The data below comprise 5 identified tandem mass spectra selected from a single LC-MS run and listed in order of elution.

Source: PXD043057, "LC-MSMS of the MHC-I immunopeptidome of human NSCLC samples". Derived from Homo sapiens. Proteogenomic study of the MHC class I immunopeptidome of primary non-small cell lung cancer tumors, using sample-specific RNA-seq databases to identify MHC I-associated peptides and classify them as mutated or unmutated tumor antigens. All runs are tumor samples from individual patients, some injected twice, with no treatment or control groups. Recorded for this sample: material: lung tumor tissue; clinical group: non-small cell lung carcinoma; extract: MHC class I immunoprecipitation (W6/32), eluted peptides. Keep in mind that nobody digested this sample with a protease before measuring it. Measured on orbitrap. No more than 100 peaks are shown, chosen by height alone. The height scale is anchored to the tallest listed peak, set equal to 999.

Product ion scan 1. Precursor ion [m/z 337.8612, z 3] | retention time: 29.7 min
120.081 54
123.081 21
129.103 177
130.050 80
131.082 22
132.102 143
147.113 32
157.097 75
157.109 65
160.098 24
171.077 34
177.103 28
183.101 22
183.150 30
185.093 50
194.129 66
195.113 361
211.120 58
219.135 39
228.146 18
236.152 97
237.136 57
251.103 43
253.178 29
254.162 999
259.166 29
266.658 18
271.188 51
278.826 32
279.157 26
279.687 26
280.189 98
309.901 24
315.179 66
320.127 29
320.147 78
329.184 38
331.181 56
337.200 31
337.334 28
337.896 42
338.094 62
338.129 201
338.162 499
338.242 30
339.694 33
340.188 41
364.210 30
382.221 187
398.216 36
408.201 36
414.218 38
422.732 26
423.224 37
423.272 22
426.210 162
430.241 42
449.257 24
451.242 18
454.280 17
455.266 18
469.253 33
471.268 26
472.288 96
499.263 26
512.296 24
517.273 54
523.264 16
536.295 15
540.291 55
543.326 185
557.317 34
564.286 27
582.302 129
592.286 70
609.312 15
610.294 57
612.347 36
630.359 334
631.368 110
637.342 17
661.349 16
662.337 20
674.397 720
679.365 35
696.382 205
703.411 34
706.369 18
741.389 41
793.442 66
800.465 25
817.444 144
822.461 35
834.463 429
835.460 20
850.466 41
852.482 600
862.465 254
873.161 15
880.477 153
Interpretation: RPQSARPSI (99%)
Chemical formula: C42H74N16O13
Bond coverage: 6 of 8
Source protein: Erbin (ERBIN, Q96RT1)
Protein positions: 1141-1149
Measured neutral mass: 1010.562 Da
Order taken from the database: R1-P2, R6-P7
Labelled peaks:
132.102: y1
219.135: y2
472.288: y4
543.326: y5
630.359: y6
254.162: b2
382.221: b3
469.253: b4
540.291: b5
793.442: b7
880.477: b8
454.280: y4-H2O
455.266: y4-NH3
612.347: y6-H2O
741.389: y7-NH3
236.152: b2-H2O
237.136: b2-NH3
364.210: b3-H2O
183.101: b3-NH3²⁺
451.242: b4-H2O
523.264: b5-NH3
679.365: b6-NH3
339.694: b6-H2O²⁺
340.188: b6-NH3²⁺
862.465: b8-H2O
512.296: a5
852.482: a8
315.179: internal SAR
637.342: internal PQSARP
631.368: y6+i

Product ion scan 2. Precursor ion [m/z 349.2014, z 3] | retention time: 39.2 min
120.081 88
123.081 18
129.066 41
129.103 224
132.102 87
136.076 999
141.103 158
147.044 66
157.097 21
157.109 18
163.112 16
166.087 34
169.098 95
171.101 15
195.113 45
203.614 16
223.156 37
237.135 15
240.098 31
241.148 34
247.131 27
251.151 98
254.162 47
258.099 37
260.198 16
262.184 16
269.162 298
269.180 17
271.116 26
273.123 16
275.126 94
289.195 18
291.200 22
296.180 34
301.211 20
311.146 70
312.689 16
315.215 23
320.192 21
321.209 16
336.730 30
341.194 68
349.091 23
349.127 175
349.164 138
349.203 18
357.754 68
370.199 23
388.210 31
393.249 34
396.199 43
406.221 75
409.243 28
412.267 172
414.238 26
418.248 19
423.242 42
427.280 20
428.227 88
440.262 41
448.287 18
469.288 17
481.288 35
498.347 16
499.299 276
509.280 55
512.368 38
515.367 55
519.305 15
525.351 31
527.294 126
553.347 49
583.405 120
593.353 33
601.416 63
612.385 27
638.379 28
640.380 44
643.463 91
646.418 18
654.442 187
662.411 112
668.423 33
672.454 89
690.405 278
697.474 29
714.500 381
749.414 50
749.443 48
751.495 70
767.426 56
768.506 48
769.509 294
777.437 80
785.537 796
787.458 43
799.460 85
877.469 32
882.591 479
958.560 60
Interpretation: SPRSVIHHL (90%)
Chemical formula: C46H76N16O12
Bond coverage: 7 of 8
Source protein: Elongator complex protein 1 (ELP1, O95163)
Protein positions: 523-531
Measured neutral mass: 1044.582 Da
Order taken from the database: P2-R3
Labelled peaks:
132.102: y1
269.162: y2
406.221: y3
203.614: y3²⁺
519.305: y4
958.560: y8
320.192: y8³⁺
341.194: b3
171.101: b3²⁺
428.227: b4
527.294: b5
640.380: b6
777.437: b7
251.151: y2-H2O
388.210: y3-H2O
509.280: b5-H2O
157.097: a2
499.299: a5
612.385: a6
749.443: a7
349.203: prec³⁺

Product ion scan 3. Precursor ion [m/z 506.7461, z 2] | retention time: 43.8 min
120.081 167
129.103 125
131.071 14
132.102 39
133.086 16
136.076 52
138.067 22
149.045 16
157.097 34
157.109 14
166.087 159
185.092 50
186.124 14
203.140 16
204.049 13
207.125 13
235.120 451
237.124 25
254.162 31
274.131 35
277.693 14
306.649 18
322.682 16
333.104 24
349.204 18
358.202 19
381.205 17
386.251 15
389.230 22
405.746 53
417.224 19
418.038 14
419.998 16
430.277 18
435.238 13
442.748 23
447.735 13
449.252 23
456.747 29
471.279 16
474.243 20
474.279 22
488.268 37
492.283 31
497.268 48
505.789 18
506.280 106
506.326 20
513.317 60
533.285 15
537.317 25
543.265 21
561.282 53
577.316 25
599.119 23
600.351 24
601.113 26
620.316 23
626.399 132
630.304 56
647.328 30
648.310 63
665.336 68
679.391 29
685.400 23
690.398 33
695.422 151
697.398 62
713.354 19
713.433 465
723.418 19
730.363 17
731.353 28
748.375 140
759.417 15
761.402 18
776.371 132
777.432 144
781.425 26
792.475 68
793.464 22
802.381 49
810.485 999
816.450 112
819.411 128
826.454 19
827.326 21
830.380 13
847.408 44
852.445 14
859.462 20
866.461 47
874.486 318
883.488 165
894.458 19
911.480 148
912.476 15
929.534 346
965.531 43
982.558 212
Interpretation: RPYGSSQAF (90%)
Chemical formula: C45H65N13O14
Bond coverage: 7 of 8
Source protein: Ubiquitin carboxyl-terminal hydrolase 47 (USP47, Q96K76)
Protein positions: 332-340
Measured neutral mass: 1011.478 Da
Order taken from the database: R1-P2
Labelled peaks:
166.087: y1
237.124: y2
254.162: b2
417.224: b3
474.243: b4
561.282: b5
648.310: b6
776.371: b7
847.408: b8
543.265: b5-H2O
630.304: b6-H2O
830.380: b8-NH3
389.230: a3
533.285: a5
620.316: a6
748.375: a7
819.411: a8
120.081: imm(F)
136.076: imm(Y)
Probable second peptide in the scan: HPSIM[Oxidation]RAAL (2+), giving y1 132.102, y2 203.140, b2 235.120, y4 430.277, b4 435.238, y5 577.316, y6 690.398, y7 777.432, y8 874.486

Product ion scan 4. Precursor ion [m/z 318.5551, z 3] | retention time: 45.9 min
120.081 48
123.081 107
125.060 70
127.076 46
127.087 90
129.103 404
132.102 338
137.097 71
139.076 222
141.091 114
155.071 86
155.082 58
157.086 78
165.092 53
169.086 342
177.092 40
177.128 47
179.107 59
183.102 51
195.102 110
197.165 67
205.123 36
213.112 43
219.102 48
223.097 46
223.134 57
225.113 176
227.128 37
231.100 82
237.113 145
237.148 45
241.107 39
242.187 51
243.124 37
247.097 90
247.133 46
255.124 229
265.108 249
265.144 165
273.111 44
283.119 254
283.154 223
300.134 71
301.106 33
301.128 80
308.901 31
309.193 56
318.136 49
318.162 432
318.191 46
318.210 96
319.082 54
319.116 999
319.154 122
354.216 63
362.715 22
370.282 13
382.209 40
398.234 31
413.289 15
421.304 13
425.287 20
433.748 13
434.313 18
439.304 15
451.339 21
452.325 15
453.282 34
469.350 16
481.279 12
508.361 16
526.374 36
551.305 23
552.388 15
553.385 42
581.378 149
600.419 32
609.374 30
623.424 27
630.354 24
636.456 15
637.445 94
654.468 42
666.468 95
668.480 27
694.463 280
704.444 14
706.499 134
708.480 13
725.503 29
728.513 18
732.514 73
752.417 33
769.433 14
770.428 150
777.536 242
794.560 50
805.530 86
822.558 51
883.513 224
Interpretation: KLKVKGPAL (90%)
Chemical formula: C45H84N12O10
Bond coverage: 5 of 8
Source protein: Gamma-interferon-inducible protein 16 (IFI16, Q16666)
Protein positions: 86-94
Measured neutral mass: 952.643 Da
Order taken from the database: K1-L2, K5-G6, P7-A8
Labelled peaks:
132.102: y1
242.187: b2
370.282: b3
469.350: b4
654.468: b6
822.558: b8
451.339: b4-H2O
452.325: b4-NH3
636.456: b6-H2O
637.445: b6-NH3
805.530: b8-NH3
794.560: a8

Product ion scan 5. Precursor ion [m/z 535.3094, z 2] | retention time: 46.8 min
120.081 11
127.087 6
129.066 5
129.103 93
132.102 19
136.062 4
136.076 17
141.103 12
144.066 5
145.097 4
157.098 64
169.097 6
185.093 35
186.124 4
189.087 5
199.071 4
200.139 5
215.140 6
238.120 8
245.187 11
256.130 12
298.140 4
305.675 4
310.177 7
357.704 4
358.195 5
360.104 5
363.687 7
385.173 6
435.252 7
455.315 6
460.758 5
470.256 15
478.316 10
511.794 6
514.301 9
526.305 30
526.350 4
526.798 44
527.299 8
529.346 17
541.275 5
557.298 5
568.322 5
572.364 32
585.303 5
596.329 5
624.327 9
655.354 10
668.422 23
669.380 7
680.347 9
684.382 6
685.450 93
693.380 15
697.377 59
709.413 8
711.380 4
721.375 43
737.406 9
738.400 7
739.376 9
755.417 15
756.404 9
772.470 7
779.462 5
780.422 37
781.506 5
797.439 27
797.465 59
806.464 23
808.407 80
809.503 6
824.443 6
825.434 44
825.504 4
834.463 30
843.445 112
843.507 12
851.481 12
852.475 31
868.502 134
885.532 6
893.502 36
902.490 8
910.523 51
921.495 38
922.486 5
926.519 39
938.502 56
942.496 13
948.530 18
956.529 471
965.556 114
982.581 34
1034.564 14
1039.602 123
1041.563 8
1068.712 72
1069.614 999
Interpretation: SPAERRQLL (99%)
Chemical formula: C45H80N16O14
Bond coverage: 8 of 8
Source protein: Thymidine phosphorylase (TYMP, P19971)
Protein positions: 364-372
Measured neutral mass: 1068.604 Da
Order taken from the database: none
Labelled peaks:
132.102: y1
245.187: y2
529.346: y4
685.450: y5
885.532: y7
982.581: y8
185.093: b2
256.130: b3
385.173: b4
541.275: b5
697.377: b6
825.434: b7
668.422: y5-NH3
797.465: y6-NH3
868.502: y7-NH3
965.556: y8-NH3
238.120: b3-H2O
680.347: b6-NH3
808.407: b7-NH3
921.495: b8-NH3
460.758: b8-H2O²⁺
157.098: a2
669.380: a6
797.439: a7
526.305: prec-H2O²⁺
526.798: prec-NH3²⁺
1069.614: prec
298.140: internal PAE
738.400: internal PAERRQ
527.299: prec-NH3²⁺+i